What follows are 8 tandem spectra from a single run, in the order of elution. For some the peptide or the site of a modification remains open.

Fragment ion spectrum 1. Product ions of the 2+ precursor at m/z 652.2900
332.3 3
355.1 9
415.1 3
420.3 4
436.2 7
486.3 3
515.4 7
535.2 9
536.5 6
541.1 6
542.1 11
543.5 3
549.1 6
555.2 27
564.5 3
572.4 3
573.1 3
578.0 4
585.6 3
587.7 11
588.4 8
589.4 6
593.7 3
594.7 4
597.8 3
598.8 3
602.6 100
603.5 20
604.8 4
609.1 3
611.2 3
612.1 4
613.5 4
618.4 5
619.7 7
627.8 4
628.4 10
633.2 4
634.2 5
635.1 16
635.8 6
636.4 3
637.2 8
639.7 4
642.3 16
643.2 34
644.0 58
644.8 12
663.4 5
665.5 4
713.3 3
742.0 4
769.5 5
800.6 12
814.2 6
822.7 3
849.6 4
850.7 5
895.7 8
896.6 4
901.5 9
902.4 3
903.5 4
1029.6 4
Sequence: C(cam)NGATHQVTC(cam)R
Confidence: very high, 99%
Close rivals: none
Calculated monoisotopic mass: 1302.5557 Da; Share of listed intensity explained: 15%; Specificity: one end was not made by the enzyme
Fragment annotation: 436.2: y3+; 486.3: b5-H2O+; 535.2: y4+; 643.2: prec-H2O++; 663.4: y5+; 800.6: y6+; 901.5: y7+; 902.4: y7+ iso1; 1029.6: y9+

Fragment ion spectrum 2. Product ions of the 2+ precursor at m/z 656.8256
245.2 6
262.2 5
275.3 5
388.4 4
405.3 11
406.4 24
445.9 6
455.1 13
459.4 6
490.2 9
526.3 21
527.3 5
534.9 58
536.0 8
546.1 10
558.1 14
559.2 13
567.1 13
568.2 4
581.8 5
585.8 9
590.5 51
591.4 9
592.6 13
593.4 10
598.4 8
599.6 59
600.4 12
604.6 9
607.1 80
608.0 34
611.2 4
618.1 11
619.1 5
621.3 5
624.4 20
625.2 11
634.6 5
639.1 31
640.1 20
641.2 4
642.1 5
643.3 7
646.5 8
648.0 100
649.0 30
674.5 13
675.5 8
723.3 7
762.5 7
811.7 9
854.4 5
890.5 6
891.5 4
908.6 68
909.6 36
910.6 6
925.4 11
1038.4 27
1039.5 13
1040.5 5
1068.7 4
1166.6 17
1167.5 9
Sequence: DEC(cam)PHSQALKK
Confidence: very high, 99%
Close rivals: none
Calculated monoisotopic mass: 1311.6241 Da; Share of listed intensity explained: 56%; Specificity: one end was not made by the enzyme
Fragment annotation: 245.2: b2+; 275.3: y2+; 388.4: y3+; 405.3: b3+; 406.4: y7++; 455.1: y8++; 459.4: y4+; 534.9: y9++; 590.5: y10-H2O++; 599.6: y10++; 621.3: b5-H2O+; 639.1: b5+; 648.0: prec-H2O++; 674.5: y6+; 811.7: y7+; 854.4: b7+; 890.5: y8-H2O+; 908.6: y8+; 909.6: y8+ iso1; 925.4: b8+; 1038.4: b9+; 1039.5: b9+ iso1; 1068.7: y9+; 1166.6: b10+; 1167.5: b10+ iso1

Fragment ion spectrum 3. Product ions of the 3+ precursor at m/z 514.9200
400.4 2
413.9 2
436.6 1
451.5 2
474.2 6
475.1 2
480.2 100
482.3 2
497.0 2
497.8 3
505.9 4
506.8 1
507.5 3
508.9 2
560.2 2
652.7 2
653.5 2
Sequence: no peptide assigned

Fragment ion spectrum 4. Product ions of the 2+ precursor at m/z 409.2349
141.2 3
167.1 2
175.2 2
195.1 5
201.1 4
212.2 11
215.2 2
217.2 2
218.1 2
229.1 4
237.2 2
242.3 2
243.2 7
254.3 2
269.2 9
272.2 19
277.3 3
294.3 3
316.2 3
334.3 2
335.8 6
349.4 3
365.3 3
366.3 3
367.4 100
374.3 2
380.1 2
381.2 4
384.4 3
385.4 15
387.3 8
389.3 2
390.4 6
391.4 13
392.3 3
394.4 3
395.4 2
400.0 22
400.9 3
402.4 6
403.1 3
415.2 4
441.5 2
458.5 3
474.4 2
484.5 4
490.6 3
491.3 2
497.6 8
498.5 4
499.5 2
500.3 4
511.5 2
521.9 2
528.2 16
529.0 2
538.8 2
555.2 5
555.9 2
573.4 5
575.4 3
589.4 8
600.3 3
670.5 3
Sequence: EGFVIPR
Confidence: high, 95%
Close rivals: none
Calculated monoisotopic mass: 816.4494 Da; Share of listed intensity explained: 41%; Specificity: one end was not made by the enzyme
Fragment annotation: 272.2: y2+; 316.2: b3-H2O+; 334.3: b3+; 367.4: y3-H2O+; 385.4: y3+; 484.5: y4+; 528.2: b5-H2O+; 529.0: b5-H2O+ iso1

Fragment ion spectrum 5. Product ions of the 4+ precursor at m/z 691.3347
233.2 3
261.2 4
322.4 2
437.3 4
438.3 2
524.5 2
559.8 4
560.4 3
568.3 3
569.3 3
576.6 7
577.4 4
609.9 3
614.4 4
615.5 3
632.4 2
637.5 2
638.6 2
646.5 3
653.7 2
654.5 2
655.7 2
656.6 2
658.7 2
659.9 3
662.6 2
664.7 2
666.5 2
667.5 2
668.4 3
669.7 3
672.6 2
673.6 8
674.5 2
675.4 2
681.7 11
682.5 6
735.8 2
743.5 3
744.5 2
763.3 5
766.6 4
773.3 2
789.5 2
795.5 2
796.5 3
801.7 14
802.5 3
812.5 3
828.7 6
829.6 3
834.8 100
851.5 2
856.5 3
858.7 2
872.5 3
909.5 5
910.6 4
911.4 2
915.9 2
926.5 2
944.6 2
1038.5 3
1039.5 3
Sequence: FIVDGWHEMDAENPLHQPSPSLN(deam)K
Confidence: moderate, 70%
Close rivals: FIVDGWHEMDAENPLHQ(deam)PSPSLNK (very low, 5%); FIVDGWHEMDAENPLHQPSPSLNK with an M+1 precursor (very low, 5%)
Fragment annotation (best match): 233.2: a2+; 261.2: b2+; 743.5: y7+; 801.7: y21+++; 834.8: y22+++ or b22+++

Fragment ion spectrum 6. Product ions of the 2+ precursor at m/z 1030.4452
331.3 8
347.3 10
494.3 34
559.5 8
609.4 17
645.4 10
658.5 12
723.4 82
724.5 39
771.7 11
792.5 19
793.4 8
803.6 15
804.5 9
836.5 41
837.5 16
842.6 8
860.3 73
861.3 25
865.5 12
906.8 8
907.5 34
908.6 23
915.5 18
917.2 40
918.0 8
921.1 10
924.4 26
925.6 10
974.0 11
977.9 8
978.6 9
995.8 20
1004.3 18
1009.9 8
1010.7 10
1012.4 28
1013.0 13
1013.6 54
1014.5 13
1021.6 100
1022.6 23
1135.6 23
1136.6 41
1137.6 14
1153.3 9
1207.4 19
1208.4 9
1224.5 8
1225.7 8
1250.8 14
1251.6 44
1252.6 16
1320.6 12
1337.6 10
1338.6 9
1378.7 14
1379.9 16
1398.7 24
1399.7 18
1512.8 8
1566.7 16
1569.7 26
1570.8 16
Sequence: C(cam)GLC(cam)GNFDDNAINDFATR
Confidence: very high, 99%
Close rivals: none
Calculated monoisotopic mass: 2058.8524 Da; Share of listed intensity explained: 51%; Specificity: one end was not made by the enzyme
Fragment annotation: 331.3: b3+; 347.3: y3+; 494.3: y4+; 609.4: y5+; 723.4: y6+; 724.5: y6+ iso1; 792.5: b7-NH3+; 793.4: b7-NH3+ iso1; 836.5: y7+; 837.5: y7+ iso1; 865.5: y15++; 907.5: y8+; 908.6: y8+ iso1; 924.4: b8+; 925.6: b8+ iso1; 1136.6: y10+; 1137.6: y10+ iso1; 1207.4: b11-NH3+; 1208.4: b11-NH3+ iso1; 1224.5: b11+; 1251.6: y11+; 1252.6: y11+ iso1; 1320.6: b12-NH3+; 1337.6: b12+; 1338.6: b12+ iso1; 1398.7: y12+; 1399.7: y12+ iso1; 1512.8: y13+; 1566.7: b14+; 1569.7: y14+; 1570.8: y14+ iso1

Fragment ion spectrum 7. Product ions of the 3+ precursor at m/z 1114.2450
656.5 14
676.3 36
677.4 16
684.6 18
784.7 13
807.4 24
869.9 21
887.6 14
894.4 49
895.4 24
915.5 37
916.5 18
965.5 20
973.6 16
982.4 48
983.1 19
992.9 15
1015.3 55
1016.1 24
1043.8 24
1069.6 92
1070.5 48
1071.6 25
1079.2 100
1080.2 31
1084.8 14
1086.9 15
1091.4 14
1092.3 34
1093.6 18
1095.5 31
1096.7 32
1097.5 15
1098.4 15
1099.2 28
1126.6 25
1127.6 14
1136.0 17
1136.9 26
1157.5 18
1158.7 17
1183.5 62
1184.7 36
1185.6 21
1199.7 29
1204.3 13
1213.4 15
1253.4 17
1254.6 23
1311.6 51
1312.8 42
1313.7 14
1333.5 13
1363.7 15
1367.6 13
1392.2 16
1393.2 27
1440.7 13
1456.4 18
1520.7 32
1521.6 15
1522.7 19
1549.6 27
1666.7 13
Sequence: RKELEQVC(cam)NPIISGLYQGAGGPGPGGFGAQGPK with an M+1 precursor
Confidence: high, 90%
Close rivals: none
Calculated monoisotopic mass: 3338.6830 Da; Share of listed intensity explained: 48%
Fragment annotation: 656.5: y16++; 684.6: b11++; 915.5: y10+; 916.5: y10+ iso1; 1015.3: b17++; 1043.8: y23++ or b18++; 1069.6: y12+; 1070.5: y12+ iso1; 1079.2: b19++; 1092.3: y24++; 1126.6: y13+; 1127.6: y13+ iso1; 1136.0: b21++; 1157.5: b9+; 1183.5: y14+; 1204.3: b23-H2O++; 1213.4: b23++; 1254.6: y15+ or b10+; 1311.6: y16+; 1312.8: y16+ iso1; 1367.6: b11+; 1392.2: b27++; 1456.4: b29++; 1520.7: b30++

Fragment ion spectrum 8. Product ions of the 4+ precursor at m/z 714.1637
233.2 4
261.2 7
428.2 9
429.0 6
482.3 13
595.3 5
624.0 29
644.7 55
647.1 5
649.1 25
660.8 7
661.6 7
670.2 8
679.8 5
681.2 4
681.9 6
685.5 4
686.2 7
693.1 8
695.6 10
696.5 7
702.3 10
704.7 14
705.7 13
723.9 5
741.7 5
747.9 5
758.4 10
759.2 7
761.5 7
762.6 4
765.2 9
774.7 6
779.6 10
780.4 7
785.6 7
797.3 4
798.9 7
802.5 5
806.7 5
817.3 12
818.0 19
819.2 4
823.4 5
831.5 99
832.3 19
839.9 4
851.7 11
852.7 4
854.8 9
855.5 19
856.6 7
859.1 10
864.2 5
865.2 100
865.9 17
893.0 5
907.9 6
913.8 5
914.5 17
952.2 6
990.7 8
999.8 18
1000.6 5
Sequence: IFTPLLHQIELEKPKPIPYIYGSR with an M+1 precursor
Confidence: high, 90%
Close rivals: none
Calculated monoisotopic mass: 2851.6000 Da; Share of listed intensity explained: 35%
Fragment annotation: 233.2: a2+; 261.2: b2+; 428.2: y7++; 482.3: y4+; 595.3: y5+; 644.7: b11-H2O++; 685.5: b6+; 758.4: y6+; 774.7: y13++; 855.5: y7+; 856.6: y7+ iso1; 865.2: y22+++; 952.2: y16++; 990.7: b17-H2O++; 999.8: b17++

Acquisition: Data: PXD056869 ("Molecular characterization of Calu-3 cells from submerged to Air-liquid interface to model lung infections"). Sample species: Homo sapiens. Conditions of this sample: strain: Calu-3; material: lung epithelial cells. Proteins were cut into peptides with trypsin. Tandem mass spectra were obtained on LTQ Orbitrap Velos by means of CID fragmentation. Fragment masses are of low resolution, good to about 0.5 m/z.